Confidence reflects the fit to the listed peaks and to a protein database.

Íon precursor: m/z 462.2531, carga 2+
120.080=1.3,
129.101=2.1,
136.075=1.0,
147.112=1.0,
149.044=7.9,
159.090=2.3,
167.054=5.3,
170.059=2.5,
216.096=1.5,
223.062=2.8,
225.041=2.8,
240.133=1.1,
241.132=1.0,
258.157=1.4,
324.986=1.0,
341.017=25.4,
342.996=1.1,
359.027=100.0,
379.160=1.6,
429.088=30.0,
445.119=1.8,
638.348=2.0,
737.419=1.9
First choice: WVSQYIK
Estimated probability: 90%
Precursor error: +0.4 ppm
Explained intensity: 6%
Bonds covered: 3 of 6
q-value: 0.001
Protein match: Small COPII coat GTPase SAR1A (SAR1A, O04834)
Protein positions: 187-193
Organism: Arabidopsis thaliana
Neutral mass: 922.492 Da
Ion assignments:
ion	m/z
y1	147.112
y5	638.348
y6	737.419
y1-H2O	129.101
a2	258.157
imm Y	136.075
imm W	159.090

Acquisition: The sample under study is from Arabidopsis thaliana. Recorded for this sample: genotype: PRR9:PRR9-GFP transgenic; material: seedlings; treatment: blue light 40 µmol m-2 s-1; time: 5 h blue light from ZT0 (ZT5); medium: MS medium with 3% sucrose; extract: GFP-Trap immunoprecipitation of PRR9-GFP, on-bead trypsin digest. Proteolysis was carried out with trypsin. How were the spectra acquired? On Orbitrap Fusion Lumos, using HCD.